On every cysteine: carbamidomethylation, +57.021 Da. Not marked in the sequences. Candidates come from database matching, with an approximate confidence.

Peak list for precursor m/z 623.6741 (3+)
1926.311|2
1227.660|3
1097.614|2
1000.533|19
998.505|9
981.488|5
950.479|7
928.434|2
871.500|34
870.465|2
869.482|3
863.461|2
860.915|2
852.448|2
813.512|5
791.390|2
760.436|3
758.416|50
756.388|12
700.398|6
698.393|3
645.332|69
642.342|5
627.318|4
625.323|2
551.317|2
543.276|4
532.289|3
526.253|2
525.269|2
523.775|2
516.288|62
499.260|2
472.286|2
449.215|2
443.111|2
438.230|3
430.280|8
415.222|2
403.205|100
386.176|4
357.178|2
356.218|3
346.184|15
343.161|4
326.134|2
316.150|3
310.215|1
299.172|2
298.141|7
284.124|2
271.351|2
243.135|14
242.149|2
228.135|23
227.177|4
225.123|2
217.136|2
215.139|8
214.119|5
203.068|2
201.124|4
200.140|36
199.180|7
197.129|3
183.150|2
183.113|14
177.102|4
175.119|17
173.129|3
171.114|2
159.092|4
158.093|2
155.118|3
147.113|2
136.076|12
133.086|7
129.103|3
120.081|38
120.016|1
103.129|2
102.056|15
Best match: NLDSLVNLELLELGGNR
Confidence: 99%
PTMs: none; Formula: C80H137N23O28; Explained intensity: 78%; Protein: Protein phosphatase 1, regulatory subunit, putative (Tb05.29K2.820, Q57VV4); Position in protein: 200-216; Species: Trypanosoma brucei; Neutral mass: 1868.000 Da; Residues the ladder does not order: N1-L2, S4-L5, G15-N16
Matched peaks:
ion	m/z
y1	175.119
y3	346.184
y4	403.205
y5	516.288
y6	645.332
y7	758.416
y8	871.500
y9	1000.533
y11	1227.660
b2	228.135
b3	343.161
b5	543.276
b6	642.342
b7	756.388
b8	869.482
y1-NH3	158.093
y4-NH3	386.176
y5-NH3	499.260
y6-H2O	627.318
b3-NH3	326.134
b5-H2O	525.269
b5-NH3	526.253
b6-NH3	625.323
b8-NH3	852.448
b9-NH3	981.488
a2	200.140
int LG	171.114
int SL-CO	173.129
int SL-H2O	183.113
int LL-CO	199.180
int SL	201.124
int DS	203.068
int VN	214.119
int LE-CO	215.139
int LE-H2O	225.123
int LL	227.177
int LE	243.135
int LDS-H2O	298.141
int LDS	316.150
int LEL	356.218
int NLE	357.178
int DSLV	415.222
imm. E	102.056

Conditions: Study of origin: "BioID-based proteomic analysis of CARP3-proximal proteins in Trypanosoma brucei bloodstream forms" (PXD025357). Organism(s): Trypanosoma brucei. The sample: material: cells; time: bloodstream form. Protease used: trypsin. The instrument was Q Exactive. Note that fragments of known charge are reported as if singly charged.